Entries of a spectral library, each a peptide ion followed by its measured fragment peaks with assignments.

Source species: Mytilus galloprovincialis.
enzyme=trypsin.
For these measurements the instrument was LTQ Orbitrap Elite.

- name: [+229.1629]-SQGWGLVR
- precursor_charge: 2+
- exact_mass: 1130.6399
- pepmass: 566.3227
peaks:
mz:110.070 int:6 / mz:112.086 int:4 <immonium R-NH3>
mz:115.086 int:3 / mz:116.070 int:4
mz:120.080 int:3 / mz:143.117 int:3
mz:158.091 int:11 <y1-NH3> / mz:171.112 int:2
mz:173.148 int:5 / mz:175.118 int:54 <y1>
mz:185.164 int:4 / mz:186.152 int:5
mz:188.158 int:8 / mz:213.158 int:3
mz:216.096 int:3 / mz:229.165 int:3
mz:230.168 int:49 <whole tag> / mz:244.106 int:7
mz:248.179 int:7 / mz:251.246 int:50
mz:253.253 int:100 / mz:257.159 int:13 <y2-NH3>
mz:257.253 int:60 / mz:257.266 int:64
mz:261.267 int:71 / mz:274.185 int:7 <y2>
mz:283.185 int:6 / mz:289.205 int:7 <a1>
mz:301.127 int:9 <GWG internal> / mz:317.173 int:17
mz:317.200 int:14 <b1> / mz:351.309 int:5
mz:355.137 int:3 / mz:371.165 int:3
mz:376.273 int:5 / mz:412.158 int:7
mz:414.211 int:2 <GWGL internal> / mz:417.262 int:3 <a2>
mz:427.266 int:3 <y4-NH3> / mz:429.185 int:3 <QGWG internal>
mz:444.290 int:7 <y4> / mz:502.279 int:22 <b3>
mz:616.321 int:10 / mz:630.368 int:4 <y5>
mz:660.362 int:18 <a4> / mz:687.391 int:8 <y6>
mz:688.354 int:13 <b4> / mz:717.384 int:6 <a5>
mz:744.376 int:3 / mz:745.378 int:73 <b5>
mz:773.527 int:3 / mz:798.422 int:3 <y7-NH3>
mz:815.447 int:8 <y7> / mz:830.466 int:15 <a6>
mz:858.460 int:18 <b6> / mz:902.478 int:15
mz:956.496 int:4 / mz:957.487 int:4
mz:959.502 int:7 / mz:973.513 int:18
mz:974.513 int:62 / mz:976.521 int:10
mz:977.523 int:52 / mz:1131.639 int:28 <precursor>
Conf.: 99%

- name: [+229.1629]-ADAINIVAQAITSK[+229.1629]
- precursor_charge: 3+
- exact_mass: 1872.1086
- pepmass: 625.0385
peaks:
mz:176.963 int:6 / mz:184.564 int:7
mz:200.103 int:10 / mz:224.834 int:7
mz:230.170 int:25 <whole tag> / mz:235.190 int:6
mz:253.240 int:22 / mz:253.253 int:23
mz:255.247 int:14 / mz:255.260 int:15
mz:257.253 int:9 / mz:257.266 int:20
mz:259.260 int:14 / mz:261.268 int:11
mz:317.202 int:6 / mz:339.197 int:8
mz:363.214 int:6 / mz:367.665 int:6
mz:376.274 int:13 <y1> / mz:378.470 int:6
mz:382.456 int:6 / mz:399.110 int:7
mz:404.443 int:7 / mz:416.229 int:13 <b2>
mz:451.009 int:11 / mz:463.304 int:6 <y2>
mz:487.268 int:28 <b3> / mz:489.406 int:8
mz:491.355 int:7 / mz:564.350 int:38 <y3>
mz:587.101 int:8 / mz:591.804 int:7
mz:600.350 int:29 <b4> / mz:628.732 int:7
mz:630.339 int:8 / mz:635.017 int:8
mz:677.433 int:12 <y4> / mz:696.131 int:7
mz:698.172 int:8 / mz:714.395 int:100 <b5>
mz:743.862 int:8 / mz:796.433 int:8
mz:821.664 int:8 / mz:827.480 int:31 <b6>
mz:828.220 int:10 / mz:832.083 int:9
mz:881.223 int:8 / mz:895.321 int:9
mz:1028.462 int:9 / mz:1054.125 int:8
mz:1067.084 int:9 / mz:1255.723 int:9
mz:1256.797 int:11 / mz:1335.301 int:10
mz:1446.539 int:8 / mz:1467.901 int:8
mz:1510.695 int:8 / mz:1512.300 int:10
mz:1551.942 int:10 / mz:1565.955 int:8
mz:1568.326 int:8 / mz:1692.691 int:10
mz:1763.662 int:10 / mz:1877.934 int:15
Conf.: 99%